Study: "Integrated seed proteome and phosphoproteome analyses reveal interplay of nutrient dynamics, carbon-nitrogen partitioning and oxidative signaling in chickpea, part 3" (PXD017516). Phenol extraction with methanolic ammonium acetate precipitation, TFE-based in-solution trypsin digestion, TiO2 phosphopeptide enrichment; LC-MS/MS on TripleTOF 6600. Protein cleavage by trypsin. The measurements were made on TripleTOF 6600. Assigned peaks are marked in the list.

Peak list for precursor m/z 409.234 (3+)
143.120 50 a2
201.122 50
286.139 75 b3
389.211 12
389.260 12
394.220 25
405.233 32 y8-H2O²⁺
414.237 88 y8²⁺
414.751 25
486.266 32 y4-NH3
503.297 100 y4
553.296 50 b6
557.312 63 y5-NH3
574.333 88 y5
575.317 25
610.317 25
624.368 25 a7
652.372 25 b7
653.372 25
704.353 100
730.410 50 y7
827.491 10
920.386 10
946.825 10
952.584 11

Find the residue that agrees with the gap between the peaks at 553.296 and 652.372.
For a gap of 99.076, the match is valine (V), with residue mass 99.068.

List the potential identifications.
AVDIPGVANTIR (near certain)

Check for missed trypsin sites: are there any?
The peptide contains none.

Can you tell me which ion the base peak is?
The ion y4 accounts for m/z 503.297: the last 4 residues (NTIR), charge 1+.